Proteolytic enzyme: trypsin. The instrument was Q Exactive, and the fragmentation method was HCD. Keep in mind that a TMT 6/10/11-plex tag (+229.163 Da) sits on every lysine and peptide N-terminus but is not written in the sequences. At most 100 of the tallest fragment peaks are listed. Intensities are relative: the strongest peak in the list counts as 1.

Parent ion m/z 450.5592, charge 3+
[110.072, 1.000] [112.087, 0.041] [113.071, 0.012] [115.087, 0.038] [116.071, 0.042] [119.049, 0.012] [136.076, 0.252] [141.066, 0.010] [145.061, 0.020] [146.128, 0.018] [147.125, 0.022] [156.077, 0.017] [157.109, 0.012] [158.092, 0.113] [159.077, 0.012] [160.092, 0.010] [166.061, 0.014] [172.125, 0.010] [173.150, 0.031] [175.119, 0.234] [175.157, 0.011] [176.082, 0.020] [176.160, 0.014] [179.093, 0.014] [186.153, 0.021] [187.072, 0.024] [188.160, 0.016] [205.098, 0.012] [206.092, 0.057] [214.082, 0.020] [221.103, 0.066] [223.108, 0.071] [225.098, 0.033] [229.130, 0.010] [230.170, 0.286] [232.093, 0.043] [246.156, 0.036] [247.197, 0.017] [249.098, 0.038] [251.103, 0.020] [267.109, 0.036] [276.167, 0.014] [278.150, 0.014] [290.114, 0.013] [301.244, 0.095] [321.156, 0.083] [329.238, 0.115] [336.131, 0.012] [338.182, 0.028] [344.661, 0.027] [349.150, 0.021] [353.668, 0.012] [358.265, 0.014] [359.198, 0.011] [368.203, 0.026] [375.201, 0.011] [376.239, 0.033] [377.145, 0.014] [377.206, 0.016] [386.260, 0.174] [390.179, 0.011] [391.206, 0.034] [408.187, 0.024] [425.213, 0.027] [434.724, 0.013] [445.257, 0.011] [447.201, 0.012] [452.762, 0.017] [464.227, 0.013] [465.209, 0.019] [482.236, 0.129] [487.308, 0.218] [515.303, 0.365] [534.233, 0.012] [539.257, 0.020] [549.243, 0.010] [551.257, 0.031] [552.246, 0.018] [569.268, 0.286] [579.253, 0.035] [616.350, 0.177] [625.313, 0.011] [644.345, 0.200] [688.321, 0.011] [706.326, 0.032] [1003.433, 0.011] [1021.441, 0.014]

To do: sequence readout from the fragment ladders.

Precursor record: m/z 450.5592 | charge 3+ | neutral mass 1348.656 Da.

Start at 19.018 (water plus a proton) and follow the y series from the C-terminus:
y1 175.119: +156.101 = R
y2 338.182: +163.063 = Y
y3 425.213: +87.031 = S
y4 482.236: +57.023 = G
y5 569.268: +87.032 = S
y6 706.326: +137.058 = H
y? 1021.441: +315.115 = a gap that may be E + W (this step gives no order)
Whole peptide (MH+) minus the last y ion: 328.22 = V with the terminal +229.16

b series, read from the N-terminus, beginning at a proton (1.007):
b1 329.238: +328.231 = V with the terminal +229.16
b2 386.260: +57.022 = G
b3 515.303: +129.043 = E
b4 644.345: +129.042 = E

Peptide match VGEEHSGSYR; calc. mass 1348.657 Da.

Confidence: very strong
What each peak is: {"y1": 175.12, "y2": 338.18, "y3": 425.21, "y4": 482.24, "y5": 569.27, "y6": 706.33, "y6^2": 353.67, "y9": 1021.44, "b1": 329.24, "b2": 386.26, "b3": 515.30, "b4": 644.35, "b5^2": 391.21, "b6^2": 434.72, "y1-H2O": 157.11, "y1-NH3": 158.09, "y2-NH3": 321.16, "y3-NH3": 408.19, "y4-H2O": 464.23, "y4-NH3": 465.21, "y5-H2O": 551.26, "y5-NH3": 552.25, "y6-H2O": 688.32, "y6-H2O^2": 344.66, "a1": 301.24, "a2": 358.27, "a3": 487.31, "a4": 616.35, "internal-SG": 145.06, "internal-GE-CO": 159.08, "internal-GE": 187.07, "internal-SGS-H2O": 214.08, "internal-SY-CO": 223.11, "internal-HS": 225.10, "internal-SGS": 232.09, "internal-EH-H2O": 249.10, "internal-SY": 251.10, "internal-EH": 267.11, "imm. H": 110.07, "imm. R-NH3": 112.09, "imm. Y": 136.08, "tag ion": 230.17}